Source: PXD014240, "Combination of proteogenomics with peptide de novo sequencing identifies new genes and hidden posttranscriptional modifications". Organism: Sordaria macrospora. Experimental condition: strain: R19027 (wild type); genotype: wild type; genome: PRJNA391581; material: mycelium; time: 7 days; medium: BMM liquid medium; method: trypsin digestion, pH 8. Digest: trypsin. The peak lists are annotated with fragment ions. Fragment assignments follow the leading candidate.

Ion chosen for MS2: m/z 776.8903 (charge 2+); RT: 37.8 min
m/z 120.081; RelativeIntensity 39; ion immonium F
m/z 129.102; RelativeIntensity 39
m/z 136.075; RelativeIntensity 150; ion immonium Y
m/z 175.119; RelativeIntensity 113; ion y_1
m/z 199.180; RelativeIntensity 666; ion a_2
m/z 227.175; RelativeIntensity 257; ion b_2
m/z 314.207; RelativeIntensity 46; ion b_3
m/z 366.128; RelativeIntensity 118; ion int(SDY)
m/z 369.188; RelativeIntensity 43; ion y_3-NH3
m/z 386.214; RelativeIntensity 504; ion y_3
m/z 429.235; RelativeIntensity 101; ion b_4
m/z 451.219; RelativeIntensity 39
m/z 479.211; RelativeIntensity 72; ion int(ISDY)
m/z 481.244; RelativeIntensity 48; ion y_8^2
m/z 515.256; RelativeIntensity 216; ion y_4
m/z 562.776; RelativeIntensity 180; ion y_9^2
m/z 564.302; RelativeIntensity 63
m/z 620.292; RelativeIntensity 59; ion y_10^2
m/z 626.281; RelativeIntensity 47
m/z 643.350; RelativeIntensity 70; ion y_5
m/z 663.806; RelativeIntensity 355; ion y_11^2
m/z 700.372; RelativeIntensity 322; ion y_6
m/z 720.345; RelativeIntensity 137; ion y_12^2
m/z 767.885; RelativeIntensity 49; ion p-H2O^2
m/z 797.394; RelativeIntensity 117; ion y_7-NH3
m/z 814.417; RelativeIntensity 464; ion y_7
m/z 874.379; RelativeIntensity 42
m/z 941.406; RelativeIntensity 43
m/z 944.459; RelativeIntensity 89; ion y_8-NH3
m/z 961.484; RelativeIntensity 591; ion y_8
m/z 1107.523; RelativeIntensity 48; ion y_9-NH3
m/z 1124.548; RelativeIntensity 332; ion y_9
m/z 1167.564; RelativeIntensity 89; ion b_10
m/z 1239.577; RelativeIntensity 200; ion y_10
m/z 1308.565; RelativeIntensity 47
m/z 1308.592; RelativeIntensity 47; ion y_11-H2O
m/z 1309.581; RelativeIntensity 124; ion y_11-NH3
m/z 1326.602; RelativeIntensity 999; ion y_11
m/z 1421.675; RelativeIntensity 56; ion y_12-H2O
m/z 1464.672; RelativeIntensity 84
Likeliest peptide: LISDYFNGKEPNR
Confidence: near certain
Other possibilities: nothing close
Formula: C69H105N19O22
Monoisotopic mass: 1551.7682 Da
Precursor error: -1.4 ppm
Explained intensity: 94%
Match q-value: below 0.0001
Protein match: Heat shock protein 70 (SMACR_08900, A0A8S8ZGZ7)
Protein positions: 347-359
Protein's organism: Sordaria macrospora
Measured neutral mass: 1551.766 Da